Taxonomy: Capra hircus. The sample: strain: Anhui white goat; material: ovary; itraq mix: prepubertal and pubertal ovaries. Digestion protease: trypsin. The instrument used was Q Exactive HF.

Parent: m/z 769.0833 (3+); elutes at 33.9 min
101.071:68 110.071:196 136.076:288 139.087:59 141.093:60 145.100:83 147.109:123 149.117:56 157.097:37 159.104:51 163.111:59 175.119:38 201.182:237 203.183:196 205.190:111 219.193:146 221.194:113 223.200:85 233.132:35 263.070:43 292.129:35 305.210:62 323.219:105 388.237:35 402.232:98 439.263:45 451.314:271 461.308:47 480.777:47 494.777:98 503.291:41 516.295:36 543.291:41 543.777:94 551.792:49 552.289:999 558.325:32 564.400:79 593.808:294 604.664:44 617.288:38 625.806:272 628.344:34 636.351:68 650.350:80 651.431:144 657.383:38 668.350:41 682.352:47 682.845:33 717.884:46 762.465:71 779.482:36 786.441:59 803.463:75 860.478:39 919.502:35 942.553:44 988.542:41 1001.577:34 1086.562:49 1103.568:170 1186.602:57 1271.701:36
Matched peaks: 552.289 [b7++]; 136.076 [imm. Y]; 625.806 [b8++]; 451.314 [y1]; 1103.568 [b7]; 651.431 [y3]; 402.232 [b4++]; 494.777 [b6++]; 543.777 [b7-NH3++]; 650.350 [y8-H2O++]; 564.400 [y2]; 803.463 [b4]; 762.465 [y4-NH3]; 101.071 [imm. Q]; 305.210 [tag ion]; 786.441 [b4-NH3]; 1186.602 [b8-CH4SO]; 682.352 [b9++]; 461.308 [b1]; 942.553 [y5]; 263.070 [internal-DM(+15.99)]; 988.542 [b6]; 543.291 [b7-H2O++]; 860.478 [b5]; 617.288 [b8-NH3++]; 779.482 [y4]; 292.129 [internal-YQ]; 558.325 [b2-NH3]
Best match: (+304.21)-RNVEGQDM(+15.99)LYQSLK(+304.21)
Conf.: 0.99
Error: -3.3 ppm; Neutral mass: 2304.228 Da; Residues whose order the peaks leave open: N2-E4